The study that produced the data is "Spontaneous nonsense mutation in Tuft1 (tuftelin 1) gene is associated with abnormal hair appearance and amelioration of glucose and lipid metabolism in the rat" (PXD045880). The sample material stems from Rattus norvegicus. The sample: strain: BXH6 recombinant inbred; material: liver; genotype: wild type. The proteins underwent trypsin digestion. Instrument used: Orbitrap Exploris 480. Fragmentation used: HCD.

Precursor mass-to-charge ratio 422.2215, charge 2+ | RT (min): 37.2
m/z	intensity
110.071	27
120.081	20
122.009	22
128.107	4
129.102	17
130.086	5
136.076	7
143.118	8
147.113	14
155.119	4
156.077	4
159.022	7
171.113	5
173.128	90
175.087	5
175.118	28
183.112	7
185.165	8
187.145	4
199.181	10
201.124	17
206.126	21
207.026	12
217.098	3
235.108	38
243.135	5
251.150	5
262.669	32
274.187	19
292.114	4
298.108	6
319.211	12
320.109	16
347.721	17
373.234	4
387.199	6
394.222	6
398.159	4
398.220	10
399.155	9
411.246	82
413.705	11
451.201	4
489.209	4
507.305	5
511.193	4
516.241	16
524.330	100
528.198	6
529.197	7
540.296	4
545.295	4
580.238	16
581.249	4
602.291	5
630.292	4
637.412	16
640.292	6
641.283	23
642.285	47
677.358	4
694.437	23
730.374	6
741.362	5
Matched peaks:
524.330  y4
411.246  y3
262.669  y4++
175.118  y1
110.071  imm(H)
694.437  y6
122.009  a1
274.187  y2
347.721  y6++
320.109  b3
637.412  y5
319.211  y5++
207.026  b2
413.705  prec-NH3++
143.118  internal GI-CO
394.222  y3-NH3
171.113  internal GI
251.150  internal IH
507.305  y4-NH3
292.114  a3
Proposed sequence: C[Methylthio]GIIHVR [almost certain]
Monoisotopic mass: 842.4255 Da | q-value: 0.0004 | Organism: Rattus norvegicus | Neutral mass: 842.428 Da | Stretches of unproven order: none